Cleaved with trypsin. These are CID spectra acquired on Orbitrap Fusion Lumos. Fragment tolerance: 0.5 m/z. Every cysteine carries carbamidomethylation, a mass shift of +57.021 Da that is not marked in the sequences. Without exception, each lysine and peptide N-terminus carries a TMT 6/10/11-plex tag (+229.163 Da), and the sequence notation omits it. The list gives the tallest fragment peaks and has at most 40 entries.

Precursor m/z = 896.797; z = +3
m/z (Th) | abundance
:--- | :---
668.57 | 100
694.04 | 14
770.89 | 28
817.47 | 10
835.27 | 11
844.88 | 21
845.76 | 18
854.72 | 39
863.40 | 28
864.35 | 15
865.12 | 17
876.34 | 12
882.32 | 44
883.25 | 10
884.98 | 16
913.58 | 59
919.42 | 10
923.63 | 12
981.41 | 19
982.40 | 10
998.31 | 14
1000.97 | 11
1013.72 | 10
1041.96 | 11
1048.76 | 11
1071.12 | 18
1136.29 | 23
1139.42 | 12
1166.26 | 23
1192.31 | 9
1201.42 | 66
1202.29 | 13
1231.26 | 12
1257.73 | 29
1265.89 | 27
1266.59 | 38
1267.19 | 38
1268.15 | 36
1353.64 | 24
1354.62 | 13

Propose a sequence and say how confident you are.
ETFSSAEGTVDKDTTIMELR (prob. 0.99)

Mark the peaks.
668.57 is y9^2+ or b11-H2O^2+, 854.72 is y13^2+, 863.40 is y7, 864.35 is y7 13C, 913.58 is b13^2+, 919.42 is y14^2+, 981.41 is b7, 982.40 is b7 13C, 998.31 is y16^2+, 1041.96 is y17^2+, 1071.12 is b16^2+, 1139.42 is b9, 1201.42 is b18^2+, 1257.73 is b19^2+, 1353.64 is b11, 1354.62 is b11 13C

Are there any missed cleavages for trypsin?
Missed after K12; count 1.